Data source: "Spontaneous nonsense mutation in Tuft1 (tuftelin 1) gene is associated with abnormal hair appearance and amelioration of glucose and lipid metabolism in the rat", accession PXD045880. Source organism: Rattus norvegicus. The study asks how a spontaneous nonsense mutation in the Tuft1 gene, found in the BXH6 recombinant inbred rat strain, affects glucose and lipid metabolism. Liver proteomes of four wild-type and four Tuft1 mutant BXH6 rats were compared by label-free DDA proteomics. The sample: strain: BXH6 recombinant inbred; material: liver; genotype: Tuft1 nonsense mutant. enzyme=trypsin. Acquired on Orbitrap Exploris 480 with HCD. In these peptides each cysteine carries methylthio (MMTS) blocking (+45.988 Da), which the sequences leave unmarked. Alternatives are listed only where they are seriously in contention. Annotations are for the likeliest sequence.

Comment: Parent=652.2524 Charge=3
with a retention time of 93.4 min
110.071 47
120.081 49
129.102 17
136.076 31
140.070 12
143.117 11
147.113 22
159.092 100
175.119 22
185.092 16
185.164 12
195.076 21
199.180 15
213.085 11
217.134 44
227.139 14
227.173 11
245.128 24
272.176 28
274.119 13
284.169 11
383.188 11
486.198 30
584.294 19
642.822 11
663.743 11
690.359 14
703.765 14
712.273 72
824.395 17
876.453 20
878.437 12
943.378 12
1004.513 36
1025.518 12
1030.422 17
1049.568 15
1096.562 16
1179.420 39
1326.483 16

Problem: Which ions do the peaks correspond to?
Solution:
147.113  y1 +K
284.169  y2 +H
584.294  y4 +WN
1030.422  y8
1179.420  y9 +C
1326.483  y10 +F
663.743  y10^2
712.273  y11^2 +P
129.102  y1-18
703.765  y11-17^2
213.085  b2-18
217.134  int(PF-28)
245.128  int(PF)
110.071  H immonium
120.081  F immonium
159.092  W immonium

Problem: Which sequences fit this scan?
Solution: ETDWPFCSDEDWNHK, probability 0.99

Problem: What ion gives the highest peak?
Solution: You are looking at W immonium at m/z 159.092, which corresponds to the immonium ion of tryptophan.

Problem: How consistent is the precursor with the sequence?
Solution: Using the theoretical m/z of 652.2505, one obtains an error of +2.8 ppm.

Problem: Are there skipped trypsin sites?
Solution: Zero.